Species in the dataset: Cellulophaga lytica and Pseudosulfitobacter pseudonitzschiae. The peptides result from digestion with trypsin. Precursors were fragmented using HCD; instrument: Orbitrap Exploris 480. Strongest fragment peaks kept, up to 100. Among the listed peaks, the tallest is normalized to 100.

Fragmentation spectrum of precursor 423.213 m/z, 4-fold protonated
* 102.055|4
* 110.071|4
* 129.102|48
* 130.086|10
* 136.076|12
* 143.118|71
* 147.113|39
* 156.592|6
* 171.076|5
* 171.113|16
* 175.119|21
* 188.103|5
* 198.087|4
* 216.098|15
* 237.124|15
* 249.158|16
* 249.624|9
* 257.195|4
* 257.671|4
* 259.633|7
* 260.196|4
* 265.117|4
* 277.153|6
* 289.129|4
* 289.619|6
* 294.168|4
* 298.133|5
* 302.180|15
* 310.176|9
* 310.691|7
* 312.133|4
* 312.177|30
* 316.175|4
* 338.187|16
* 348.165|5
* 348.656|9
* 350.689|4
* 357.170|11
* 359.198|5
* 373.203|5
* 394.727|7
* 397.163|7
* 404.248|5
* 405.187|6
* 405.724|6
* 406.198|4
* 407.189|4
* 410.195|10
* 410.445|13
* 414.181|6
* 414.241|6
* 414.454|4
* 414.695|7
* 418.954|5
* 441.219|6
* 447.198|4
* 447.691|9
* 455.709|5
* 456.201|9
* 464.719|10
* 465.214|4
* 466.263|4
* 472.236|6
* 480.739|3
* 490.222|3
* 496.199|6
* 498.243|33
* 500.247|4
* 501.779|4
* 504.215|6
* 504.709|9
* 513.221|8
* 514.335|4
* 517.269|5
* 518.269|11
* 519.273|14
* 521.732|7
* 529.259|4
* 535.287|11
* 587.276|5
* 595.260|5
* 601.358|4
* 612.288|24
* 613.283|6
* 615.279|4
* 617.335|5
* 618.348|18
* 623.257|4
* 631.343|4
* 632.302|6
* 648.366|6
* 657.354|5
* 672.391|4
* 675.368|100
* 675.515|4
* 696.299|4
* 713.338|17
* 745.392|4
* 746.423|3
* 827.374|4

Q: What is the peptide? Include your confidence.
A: KKYDLNTNTNGEHR
Assignment confidence: 99%
Other candidates: -

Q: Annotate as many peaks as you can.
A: 129.102 = b2++, 498.243 = y4+, 312.177 = y2+, 612.288 = y5+, 175.119 = y1+, 713.338 = y6+, 136.076 = imm Y, 535.287 = b4+, 518.269 = b4-NH3+, 357.170 = y6++, 464.719 = y8++, 456.201 = y8-NH3++, 249.624 = y4++, 348.656 = y6-NH3++, 513.221 = y9-NH3++, 521.732 = y9++, 259.633 = b4-NH3++, 441.219 = y3+, 648.366 = b5+, 405.187 = y7-H2O++, 156.592 = y2++, 517.269 = b4-H2O+, 348.165 = y9+++, 595.260 = y5-NH3+, 455.709 = y8-H2O++, 298.133 = y5-NH3++, 418.954 = p-NH3++++, 373.203 = b6-NH3++, 102.055 = imm E, 631.343 = b5-NH3+, 745.392 = b6-NH3+, 696.299 = y6-NH3+, 316.175 = b5-NH3++, 407.189 = int KYD, 827.374 = y7+, 294.168 = y2-H2O+, 110.071 = imm H, 257.195 = b2+, 480.739 = b8-NH3++

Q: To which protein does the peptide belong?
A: Na(+)-translocating NADH-quinone reductase subunit A (nqrA, F0RB65, Cellulophaga lytica), residues 361 to 374.

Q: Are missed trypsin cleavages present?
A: Yes, 2: after K1 and K2.